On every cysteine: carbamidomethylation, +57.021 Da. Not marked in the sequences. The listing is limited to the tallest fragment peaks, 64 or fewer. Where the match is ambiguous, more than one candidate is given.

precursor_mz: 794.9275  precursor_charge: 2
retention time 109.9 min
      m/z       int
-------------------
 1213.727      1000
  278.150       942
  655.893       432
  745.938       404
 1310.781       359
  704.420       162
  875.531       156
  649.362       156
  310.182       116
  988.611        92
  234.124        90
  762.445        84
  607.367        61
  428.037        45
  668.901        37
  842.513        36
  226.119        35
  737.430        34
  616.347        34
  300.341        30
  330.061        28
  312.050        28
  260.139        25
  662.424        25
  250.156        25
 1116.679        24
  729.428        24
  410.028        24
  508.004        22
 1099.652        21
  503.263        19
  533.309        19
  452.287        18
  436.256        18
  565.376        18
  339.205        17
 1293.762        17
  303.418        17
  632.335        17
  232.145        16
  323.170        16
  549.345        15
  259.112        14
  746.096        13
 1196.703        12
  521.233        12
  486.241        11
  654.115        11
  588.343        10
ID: T(+79.97)PPPQILLPLEER(+6.02)
P(correct): 99%
PTMs: phosphorylation on T1 and a heavy SILAC label on R13; Chemical formula: C63[13C]6H116N17O23P; Mass error: +2.2 ppm; Share of listed intensity explained: 90%; Bond coverage: 9 of 12
Marked peaks: 310.182 is y2, 649.362 is y5, 762.445 is y6, 875.531 is y7, 988.611 is y8, 1116.679 is y9, 1213.727 is y10, 607.367 is y10(2+), 1310.781 is y11, 655.893 is y11(2+), 704.420 is y12(2+), 632.335 is y5-NH3, 1099.652 is y9-NH3, 1196.703 is y10-NH3, 1293.762 is y11-NH3, 278.150 is b3-H3PO4, 503.263 is b5-H3PO4, 616.347 is b6-H3PO4, 729.428 is b7-H3PO4, 842.513 is b8-H3PO4, 745.938 is p-H3PO4(2+), 226.119 is PQ internal, 323.170 is PPQ internal, 339.205 is PQI internal, 436.256 is PPQI internal, 452.287 is PQIL internal, 533.309 is PPPQI internal, 565.376 is PQILL internal, 662.424 is PPQILL internal

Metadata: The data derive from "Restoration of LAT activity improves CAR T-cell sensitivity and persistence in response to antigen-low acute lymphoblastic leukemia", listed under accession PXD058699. Species of origin: Homo sapiens. Conditions of this sample: strain: Jurkat (CD22BBz CAR clone) co-incubated with NALM6; material: cells; time: 15 min co-incubation; extract: phosphopeptides (TiO2 and Fe-NTA enrichment); fraction: high pH fraction 6. Digestion: trypsin. MS2 spectra: HCD, acquired on Q Exactive HF-X.